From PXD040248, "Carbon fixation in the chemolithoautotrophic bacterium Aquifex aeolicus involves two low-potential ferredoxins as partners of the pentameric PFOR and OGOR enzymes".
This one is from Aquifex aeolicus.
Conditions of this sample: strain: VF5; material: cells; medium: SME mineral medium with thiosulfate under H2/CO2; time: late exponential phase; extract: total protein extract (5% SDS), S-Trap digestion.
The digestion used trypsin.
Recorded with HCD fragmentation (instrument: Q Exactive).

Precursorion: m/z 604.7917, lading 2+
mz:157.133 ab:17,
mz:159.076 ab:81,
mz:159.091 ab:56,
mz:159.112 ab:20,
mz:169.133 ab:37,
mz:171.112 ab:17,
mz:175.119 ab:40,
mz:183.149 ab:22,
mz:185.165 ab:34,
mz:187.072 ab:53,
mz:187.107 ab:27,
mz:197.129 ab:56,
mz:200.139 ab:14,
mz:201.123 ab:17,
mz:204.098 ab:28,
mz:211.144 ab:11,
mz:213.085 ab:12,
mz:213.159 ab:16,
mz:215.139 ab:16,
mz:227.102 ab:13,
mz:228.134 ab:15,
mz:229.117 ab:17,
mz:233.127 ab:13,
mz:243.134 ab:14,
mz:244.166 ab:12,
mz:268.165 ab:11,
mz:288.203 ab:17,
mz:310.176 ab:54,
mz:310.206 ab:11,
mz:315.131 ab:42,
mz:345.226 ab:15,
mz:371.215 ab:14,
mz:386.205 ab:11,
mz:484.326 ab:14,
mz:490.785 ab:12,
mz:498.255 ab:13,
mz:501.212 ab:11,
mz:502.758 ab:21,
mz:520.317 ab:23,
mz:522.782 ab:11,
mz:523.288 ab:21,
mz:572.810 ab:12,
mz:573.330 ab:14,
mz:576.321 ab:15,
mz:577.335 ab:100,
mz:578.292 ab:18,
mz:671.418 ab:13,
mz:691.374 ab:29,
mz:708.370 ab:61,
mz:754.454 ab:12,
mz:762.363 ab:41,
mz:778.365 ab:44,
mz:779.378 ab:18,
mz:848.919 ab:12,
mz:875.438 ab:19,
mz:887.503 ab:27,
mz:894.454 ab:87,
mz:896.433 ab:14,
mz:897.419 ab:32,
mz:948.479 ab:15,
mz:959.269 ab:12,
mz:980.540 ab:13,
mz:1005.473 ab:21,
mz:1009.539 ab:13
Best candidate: DAQWMGPIYK (99%)
Theoretical neutral mass: 1207.5696 Da | Precursor mass error: -0.6 ppm | Intensity explained: 36% | Cleavages seen: 6 of 9 | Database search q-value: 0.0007 | Species: Aquifex aeolicus | Measured neutral mass: 1207.569 Da | Residues whose order the peaks leave open: D1-A2, P7-I8, Y9-K10
Fragment annotation: 159.08 (a2), 159.09 (imm. W), 187.07 (b2), 268.17 (internal GPI), 310.18 (y2), 315.13 (b3), 501.21 (b4), 520.32 (y4), 577.34 (y5), 708.37 (y6), 894.45 (y7)